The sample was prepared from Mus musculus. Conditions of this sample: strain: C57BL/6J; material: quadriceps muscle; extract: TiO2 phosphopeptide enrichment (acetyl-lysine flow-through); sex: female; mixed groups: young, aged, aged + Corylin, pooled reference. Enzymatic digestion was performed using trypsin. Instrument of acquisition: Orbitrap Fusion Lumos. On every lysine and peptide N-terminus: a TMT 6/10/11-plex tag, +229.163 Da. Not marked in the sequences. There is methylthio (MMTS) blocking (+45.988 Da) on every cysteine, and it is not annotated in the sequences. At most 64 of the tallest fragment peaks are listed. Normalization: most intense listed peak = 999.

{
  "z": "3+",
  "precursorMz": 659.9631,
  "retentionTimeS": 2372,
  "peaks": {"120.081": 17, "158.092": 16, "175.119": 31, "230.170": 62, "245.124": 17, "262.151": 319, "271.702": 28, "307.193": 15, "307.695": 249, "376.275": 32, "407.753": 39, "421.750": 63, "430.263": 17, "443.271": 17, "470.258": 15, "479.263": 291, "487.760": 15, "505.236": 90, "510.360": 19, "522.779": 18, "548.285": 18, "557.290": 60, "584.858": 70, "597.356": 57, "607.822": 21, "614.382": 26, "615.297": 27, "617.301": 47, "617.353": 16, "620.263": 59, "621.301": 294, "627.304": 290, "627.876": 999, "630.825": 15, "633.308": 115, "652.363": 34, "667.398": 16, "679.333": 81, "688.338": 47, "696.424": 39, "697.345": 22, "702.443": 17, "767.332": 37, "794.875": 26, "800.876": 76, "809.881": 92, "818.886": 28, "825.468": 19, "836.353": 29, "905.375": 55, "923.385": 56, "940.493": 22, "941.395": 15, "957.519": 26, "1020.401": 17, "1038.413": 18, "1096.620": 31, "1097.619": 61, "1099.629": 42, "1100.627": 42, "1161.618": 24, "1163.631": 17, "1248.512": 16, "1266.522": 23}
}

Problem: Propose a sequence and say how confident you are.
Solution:
  RLDVEDSS[+79.9663]FDQDSR, probability 0.95

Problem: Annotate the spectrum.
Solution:
262.151	y2
479.263	b6(2+)
627.304	precursor-H3PO4(3+)
307.695	b3(2+)
809.881	b12-H3PO4(2+)
505.236	y4
421.750	b5(2+)
230.170	tag ion
557.290	b8-H3PO4(2+)
620.263	y5
597.356	b3-NH3
923.385	y8-H3PO4
688.338	b10-H3PO4(2+)
696.424	b4-NH3
767.332	y6
175.119	y1
836.353	y7-H3PO4
614.382	b3
957.519	b6
1266.522	y11-H3PO4
940.493	b6-NH3
825.468	b5-NH3
1038.413	y9-H3PO4
522.779	b7(2+)
120.081	imm. F
245.124	y2-NH3
158.092	y1-NH3
470.258	b6-H2O(2+)
630.825	b9-H3PO4(2+)

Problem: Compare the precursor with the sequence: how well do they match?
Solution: Theoretical m/z = 659.9633, thus error = -0.3 ppm.

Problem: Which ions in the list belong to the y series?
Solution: y1, y2, y4, y5 and y6.

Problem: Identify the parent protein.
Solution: Actin-binding LIM protein 2 (Ablim2, Q8BL65), residues 446 to 459.